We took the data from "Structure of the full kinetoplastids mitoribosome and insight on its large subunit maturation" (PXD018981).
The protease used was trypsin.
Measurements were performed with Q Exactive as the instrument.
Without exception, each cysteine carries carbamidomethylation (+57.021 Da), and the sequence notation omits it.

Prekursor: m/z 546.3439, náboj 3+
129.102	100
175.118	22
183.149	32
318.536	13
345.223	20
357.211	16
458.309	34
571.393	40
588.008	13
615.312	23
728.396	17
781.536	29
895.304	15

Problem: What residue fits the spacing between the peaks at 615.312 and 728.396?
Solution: With a residue mass of 113.084, leucine or isoleucine (L/I) matches the gap of 113.084.

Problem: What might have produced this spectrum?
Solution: [Gln->pyro-Glu]-QFLKDLKPIILGIR
Posterior probability: 0.99

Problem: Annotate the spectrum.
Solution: 175.12 y1 | 345.22 y3 | 357.21 internal-LKD | 458.31 y4 | 571.39 y5 | 615.31 b5 | 728.40 b6 | 781.54 y7

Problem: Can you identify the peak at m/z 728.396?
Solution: The ion at m/z 728.396 is b6, corresponding to the first 6 residues (QFLKDL), charge 1+.

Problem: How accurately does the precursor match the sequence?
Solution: Theoretical m/z = 546.3431, thus error = +1.4 ppm.